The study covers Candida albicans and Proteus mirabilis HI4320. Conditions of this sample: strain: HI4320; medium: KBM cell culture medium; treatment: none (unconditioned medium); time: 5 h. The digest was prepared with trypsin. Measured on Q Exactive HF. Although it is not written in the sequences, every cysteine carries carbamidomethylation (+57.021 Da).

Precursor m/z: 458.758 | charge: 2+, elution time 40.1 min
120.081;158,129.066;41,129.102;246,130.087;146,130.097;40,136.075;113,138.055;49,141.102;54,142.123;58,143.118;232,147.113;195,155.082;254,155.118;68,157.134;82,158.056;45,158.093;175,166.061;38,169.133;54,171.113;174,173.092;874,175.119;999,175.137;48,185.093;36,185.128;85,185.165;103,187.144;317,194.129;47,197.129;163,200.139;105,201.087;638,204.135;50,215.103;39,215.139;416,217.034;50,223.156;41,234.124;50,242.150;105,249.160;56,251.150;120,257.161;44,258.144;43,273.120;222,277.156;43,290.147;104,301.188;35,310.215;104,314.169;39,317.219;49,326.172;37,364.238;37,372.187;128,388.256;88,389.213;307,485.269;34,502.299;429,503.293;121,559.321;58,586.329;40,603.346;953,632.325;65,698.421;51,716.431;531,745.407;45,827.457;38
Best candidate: AEITLVDR (99%)
PTMs: none
Molecular formula: C39H69N11O14
Matched intensity: 63%
Organism: Proteus mirabilis
Neutral mass: 915.501 Da
Order not fixed by the main ion series: A1-E2
Ion assignments: 175.119 -> y1; 290.147 -> y2; 389.213 -> y3; 502.299 -> y4; 603.346 -> y5; 716.431 -> y6; 201.087 -> b2; 314.169 -> b3; 158.093 -> y1-NH3; 273.120 -> y2-NH3; 372.187 -> y3-NH3; 485.269 -> y4-NH3; 698.421 -> y6-H2O; 827.457 -> y7-H2O; 173.092 -> a2; 187.144 -> int(IT-CO); 197.129 -> int(IT-H2O); 215.103 -> int(VD); 215.139 -> int(IT)
Likely interfering peptide: VALEDAGLK (2+, m/z 458.26): 147.113 -> y1; 171.113 -> b2; 317.219 -> y3; 388.256 -> y4; 632.325 -> y6; 745.407 -> y7